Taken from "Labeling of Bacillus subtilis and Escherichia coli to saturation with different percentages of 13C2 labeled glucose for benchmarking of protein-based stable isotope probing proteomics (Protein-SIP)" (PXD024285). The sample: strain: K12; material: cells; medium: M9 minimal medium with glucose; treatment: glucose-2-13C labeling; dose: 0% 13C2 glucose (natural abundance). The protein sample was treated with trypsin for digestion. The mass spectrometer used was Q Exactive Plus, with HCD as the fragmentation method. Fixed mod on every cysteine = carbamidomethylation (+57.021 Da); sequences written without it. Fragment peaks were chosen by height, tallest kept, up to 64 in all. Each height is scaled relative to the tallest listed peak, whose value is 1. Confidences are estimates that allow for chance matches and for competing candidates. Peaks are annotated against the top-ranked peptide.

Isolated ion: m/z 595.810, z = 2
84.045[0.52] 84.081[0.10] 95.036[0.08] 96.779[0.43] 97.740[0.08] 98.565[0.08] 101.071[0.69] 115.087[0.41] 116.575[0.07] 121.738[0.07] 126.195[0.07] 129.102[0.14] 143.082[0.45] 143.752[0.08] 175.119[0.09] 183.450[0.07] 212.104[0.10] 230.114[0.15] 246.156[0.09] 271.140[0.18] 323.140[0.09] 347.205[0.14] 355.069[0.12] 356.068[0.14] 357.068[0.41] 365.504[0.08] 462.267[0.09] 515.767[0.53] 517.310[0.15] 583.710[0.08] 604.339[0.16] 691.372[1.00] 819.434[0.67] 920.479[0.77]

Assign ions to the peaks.
175.119: y1 +R
246.156: y2 +A
347.205: y3 +T
517.310: y5 +GL
604.339: y6 +S
691.372: y7 +S
819.434: y8 +Q
920.479: y9 +T
143.082: b2 +AA
271.140: b3 +Q
515.767: y10-H2O^2
115.087: a2
212.104: internal-QT-H2O
230.114: internal-QT
84.045: imm(Q-NH3)
101.071: imm(Q)

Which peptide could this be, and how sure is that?
AAQTQSSGLTAR [almost certain]

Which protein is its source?
Flagellar hook-associated protein 1 (flgK, P33235, Escherichia coli), residues 77 to 88.